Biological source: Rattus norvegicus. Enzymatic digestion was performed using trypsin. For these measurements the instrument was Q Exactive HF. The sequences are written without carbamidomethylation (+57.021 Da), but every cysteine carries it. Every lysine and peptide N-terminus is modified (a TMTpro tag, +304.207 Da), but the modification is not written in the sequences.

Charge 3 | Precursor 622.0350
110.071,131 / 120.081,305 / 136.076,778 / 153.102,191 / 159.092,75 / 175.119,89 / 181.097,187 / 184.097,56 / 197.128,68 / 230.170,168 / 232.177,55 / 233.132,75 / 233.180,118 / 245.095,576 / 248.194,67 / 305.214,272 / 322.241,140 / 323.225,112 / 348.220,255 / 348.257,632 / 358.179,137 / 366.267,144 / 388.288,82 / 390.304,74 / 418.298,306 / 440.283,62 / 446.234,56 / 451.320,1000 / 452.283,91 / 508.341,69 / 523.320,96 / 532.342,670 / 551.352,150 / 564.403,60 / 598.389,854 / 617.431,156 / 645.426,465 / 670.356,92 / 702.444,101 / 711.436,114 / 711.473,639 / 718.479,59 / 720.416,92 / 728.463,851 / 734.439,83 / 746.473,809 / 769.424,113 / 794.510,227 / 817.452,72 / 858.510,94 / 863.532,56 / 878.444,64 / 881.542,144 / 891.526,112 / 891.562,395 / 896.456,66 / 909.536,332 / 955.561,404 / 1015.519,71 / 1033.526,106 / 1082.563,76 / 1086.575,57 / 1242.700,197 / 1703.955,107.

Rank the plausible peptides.
LNITYPM(+15.99)LFK, high, 99%

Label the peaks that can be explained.
451.320 y1, 598.389 y2, 711.473 y3, 858.510 y4, 955.561 y5, 418.298 b1, 532.342 b2, 645.426 b3, 746.473 b4, 909.536 b5, 794.510 y4-CH4SO, 891.562 y5-CH4SO, 728.463 b4-H2O, 891.526 b5-H2O, 390.304 a1, 617.431 a3, 718.479 a4, 881.542 a5, 245.095 int. PM(+15.99), 358.179 int. PM(+15.99)L, 120.081 F immonium, 136.076 Y immonium, 305.214 intact tag

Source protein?
Ubiquitin recognition factor in ER-associated degradation protein 1 (Ufd1, Q9ES53), residues 59 to 68.

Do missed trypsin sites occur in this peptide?
None were missed.